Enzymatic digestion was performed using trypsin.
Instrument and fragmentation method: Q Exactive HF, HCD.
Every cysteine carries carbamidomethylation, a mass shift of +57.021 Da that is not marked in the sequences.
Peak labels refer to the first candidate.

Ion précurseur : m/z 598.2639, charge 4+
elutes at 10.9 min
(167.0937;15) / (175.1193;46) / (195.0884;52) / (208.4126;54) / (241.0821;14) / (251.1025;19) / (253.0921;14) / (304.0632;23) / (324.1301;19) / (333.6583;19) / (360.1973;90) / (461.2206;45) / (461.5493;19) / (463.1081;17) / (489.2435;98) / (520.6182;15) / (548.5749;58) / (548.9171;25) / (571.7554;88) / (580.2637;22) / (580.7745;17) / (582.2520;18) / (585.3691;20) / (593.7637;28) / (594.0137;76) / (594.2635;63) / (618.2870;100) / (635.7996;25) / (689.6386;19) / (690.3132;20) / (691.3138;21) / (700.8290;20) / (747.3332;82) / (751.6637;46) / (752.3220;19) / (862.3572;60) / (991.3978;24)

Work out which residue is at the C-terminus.
Arginine, symbol R.

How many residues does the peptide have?
Residues: 19.

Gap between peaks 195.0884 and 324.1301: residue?
The observed gap, 129.0417, agrees with the residue mass of glutamate (E), 129.0426.

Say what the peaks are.
  175.1193 y1+ +R
  360.1973 y3+ +GQ
  489.2435 y4+ +E
  618.2870 y5+ +E
  747.3332 y6+ +E
  862.3572 y7+ +D
  991.3978 y8+ +E
  689.6386 y16+++
  751.6637 y18+++ +GE
  195.0884 b2+ +HG
  324.1301 b3+ +E
  333.6583 b5++ +WR
  571.7554 b9++
  635.7996 b10++ +K
  548.5749 b13+++ +EED
  691.3138 b11-H2O++
  167.0937 a2+
  593.7637 prec-H2O++++
  594.0137 prec-NH3++++
  251.1025 SY internal
  594.2635 prec-NH3++++ isotope

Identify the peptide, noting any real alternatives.
HGEWRPSYEKEEDEEEGQR, secure